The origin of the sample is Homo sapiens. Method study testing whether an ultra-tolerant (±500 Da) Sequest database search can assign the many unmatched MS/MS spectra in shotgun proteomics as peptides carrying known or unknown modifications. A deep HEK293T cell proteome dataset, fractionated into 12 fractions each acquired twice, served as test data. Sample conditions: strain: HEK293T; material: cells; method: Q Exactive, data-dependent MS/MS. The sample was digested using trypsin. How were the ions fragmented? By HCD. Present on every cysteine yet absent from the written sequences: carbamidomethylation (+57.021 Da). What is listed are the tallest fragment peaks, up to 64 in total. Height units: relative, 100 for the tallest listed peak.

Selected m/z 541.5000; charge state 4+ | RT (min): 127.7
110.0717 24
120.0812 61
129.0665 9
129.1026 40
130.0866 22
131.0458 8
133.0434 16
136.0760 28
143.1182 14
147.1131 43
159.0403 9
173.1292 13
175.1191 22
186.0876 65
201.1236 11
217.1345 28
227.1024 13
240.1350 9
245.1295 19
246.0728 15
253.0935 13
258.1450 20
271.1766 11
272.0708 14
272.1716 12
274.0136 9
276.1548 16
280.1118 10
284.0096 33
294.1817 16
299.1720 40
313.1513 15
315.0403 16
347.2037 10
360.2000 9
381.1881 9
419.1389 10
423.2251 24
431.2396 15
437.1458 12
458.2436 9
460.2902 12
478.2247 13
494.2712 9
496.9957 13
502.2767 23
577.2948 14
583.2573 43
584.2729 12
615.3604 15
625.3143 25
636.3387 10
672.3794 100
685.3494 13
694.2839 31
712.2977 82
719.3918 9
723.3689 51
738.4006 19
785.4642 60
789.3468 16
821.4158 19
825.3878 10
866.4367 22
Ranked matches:
* KHDIMIQEN(deam)GNGLECFEK [65%]
* KHDIMIQENGN(deam)GLECFEK [20%]
* KHDIMIQ(deam)ENGNGLECFEK [5%]
The peaks do not settle the modification site.
Organism: Homo sapiens; Observed mass: 2161.971 Da
Marked peaks, assuming the first:
y1 147.1131
y2 276.1548
y3 423.2251
y4 583.2573
y5 712.2977
y6 825.3878
b3 381.1881
b4 494.2712
b5 625.3143
b6 738.4006
b10++ 584.2729
y1-H2O 129.1026
y1-NH3 130.0866
y2-H2O 258.1450
y5-H2O 694.2839
Imm-H 110.0717
Imm-F 120.0812
Imm-C(cam) 133.0434